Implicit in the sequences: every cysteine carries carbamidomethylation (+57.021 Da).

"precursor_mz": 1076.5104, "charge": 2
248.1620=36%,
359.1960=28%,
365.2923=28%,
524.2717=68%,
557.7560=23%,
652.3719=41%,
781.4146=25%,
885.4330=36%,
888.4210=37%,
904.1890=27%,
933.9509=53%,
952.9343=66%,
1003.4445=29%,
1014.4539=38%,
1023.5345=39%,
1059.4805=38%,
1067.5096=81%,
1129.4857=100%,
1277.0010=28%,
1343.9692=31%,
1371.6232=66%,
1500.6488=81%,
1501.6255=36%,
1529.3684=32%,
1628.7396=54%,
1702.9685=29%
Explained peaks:
1129.4857,b10
1500.6488,b13
1067.5096,parent-H2O++
524.2717,y4
1371.6232,b12
952.9343,b16++
1628.7396,b14
933.9509,y15++
652.3719,y5
1023.5345,y8
1014.4539,b9
888.4210,b15++
248.1620,y2
885.4330,b8
1003.4445,b17++
359.1960,y3-H2O
781.4146,y6
Best match: AVDADRAWEDLEEKFETK
ID confidence: 99%
Mods: none; Elemental formula: C94H142N24O34; Precursor mass error: -2.7 ppm; Intensity explained: 76%; From protein: 30S ribosomal protein S1 (rpsA, A0ABN3ZBF6); Residues: 85-102; Protein's organism: Bacillus atrophaeus; Precursor neutral mass: 2151.006 Da

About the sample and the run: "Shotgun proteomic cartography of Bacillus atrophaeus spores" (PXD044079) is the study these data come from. Sample: Bacillus atrophaeus ATCC 9372. Spore proteins briefly migrated on SDS-PAGE, excised as a single band, trypsin digested, and analysed by LC-MS/MS on a Q Exactive HF. Conditions of this sample: strain: ATCC 9372; material: spores; extract: SDS-PAGE single band, trypsin digest. The proteins were cleaved with trypsin. Acquisition was done on Q Exactive HF.